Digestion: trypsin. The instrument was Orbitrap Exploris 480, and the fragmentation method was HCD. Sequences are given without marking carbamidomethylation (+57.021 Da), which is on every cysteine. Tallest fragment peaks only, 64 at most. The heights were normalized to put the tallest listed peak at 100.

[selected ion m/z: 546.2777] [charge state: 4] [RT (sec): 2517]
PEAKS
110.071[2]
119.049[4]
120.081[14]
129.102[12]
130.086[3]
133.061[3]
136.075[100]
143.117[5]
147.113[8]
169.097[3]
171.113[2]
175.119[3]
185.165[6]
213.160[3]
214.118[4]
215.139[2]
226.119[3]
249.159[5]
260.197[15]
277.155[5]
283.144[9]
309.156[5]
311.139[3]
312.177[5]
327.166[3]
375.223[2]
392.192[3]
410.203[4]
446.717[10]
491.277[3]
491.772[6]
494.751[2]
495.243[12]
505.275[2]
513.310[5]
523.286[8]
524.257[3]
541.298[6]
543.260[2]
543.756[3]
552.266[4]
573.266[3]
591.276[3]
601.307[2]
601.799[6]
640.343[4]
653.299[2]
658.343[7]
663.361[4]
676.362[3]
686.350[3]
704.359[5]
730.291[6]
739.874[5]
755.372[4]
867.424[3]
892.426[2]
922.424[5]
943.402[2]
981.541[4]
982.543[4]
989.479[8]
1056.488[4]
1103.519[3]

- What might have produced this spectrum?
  {"IPAGTTYYLVNPHDHQN(deam)LK": "secure, 98%"}

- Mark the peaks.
  147.11: y1 +K, 260.20: y2 +L, 375.22: y3 +N(deam), 640.34: y5 +HQ, 214.12: y5^3, 755.37: y6 +D, 892.43: y7 +H, 446.72: y7^2, 989.48: y8 +P, 495.24: y8^2, 1103.52: y9 +N, 552.27: y9^2, 601.80: y10^2 +V, 658.34: y11^2 +L, 739.87: y12^2 +Y, 541.30: b6, 704.36: b7 +Y, 867.42: b8 +Y, 129.10: y1-H2O, 130.09: y1-NH3, 543.26: y9-H2O^2, 543.76: y9-NH3^2, 523.29: b6-H2O, 686.35: b7-H2O, 676.36: a7, 169.10: internal PA, 185.17: internal LV-CO, 213.16: internal LV, 226.12: internal PAG, 249.16: internal YL-CO, 277.16: internal YL, 327.17: internal PAGT, 591.28: internal PAGTTY, 730.29: internal PHDHQN(deam), 110.07: imm. H, 136.08: imm. Y